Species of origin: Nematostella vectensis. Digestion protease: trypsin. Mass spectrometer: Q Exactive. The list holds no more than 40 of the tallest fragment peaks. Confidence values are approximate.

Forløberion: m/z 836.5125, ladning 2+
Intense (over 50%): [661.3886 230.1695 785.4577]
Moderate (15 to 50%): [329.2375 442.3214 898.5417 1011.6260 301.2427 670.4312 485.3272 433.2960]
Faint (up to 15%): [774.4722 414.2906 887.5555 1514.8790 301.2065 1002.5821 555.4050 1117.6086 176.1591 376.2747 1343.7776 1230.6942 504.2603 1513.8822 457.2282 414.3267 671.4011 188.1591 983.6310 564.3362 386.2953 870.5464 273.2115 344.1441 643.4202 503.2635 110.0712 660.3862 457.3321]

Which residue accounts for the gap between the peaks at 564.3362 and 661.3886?
A residue mass of 97.0528, that of proline (P), matches the observed gap of 97.0524.

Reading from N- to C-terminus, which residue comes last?
Lysine, written K.

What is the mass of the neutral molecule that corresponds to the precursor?
(m/z − 1.00728) × 2 = 1671.010 Da.

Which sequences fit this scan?
[TMT6plex]-VIIDDLLPMGK[TMT6plex]
Chance of being right: 0.99
Other contenders: none close

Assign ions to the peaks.
230.1695 cleaved tag | 301.2427 a1 | 329.2375 b1 | 344.1441 internal-IDD | 376.2747 y1 | 414.3267 a2 | 433.2960 y2 | 442.3214 b2 | 457.2282 internal-IIDD | 555.4050 b3 | 564.3362 y3 | 661.3886 y4 | 670.4312 b4 | 774.4722 y5 | 785.4577 b5 | 870.5464 a6 | 887.5555 y6 | 898.5417 b6 | 983.6310 a7 | 1002.5821 y7 | 1011.6260 b7 | 1117.6086 y8 | 1230.6942 y9 | 1343.7776 y10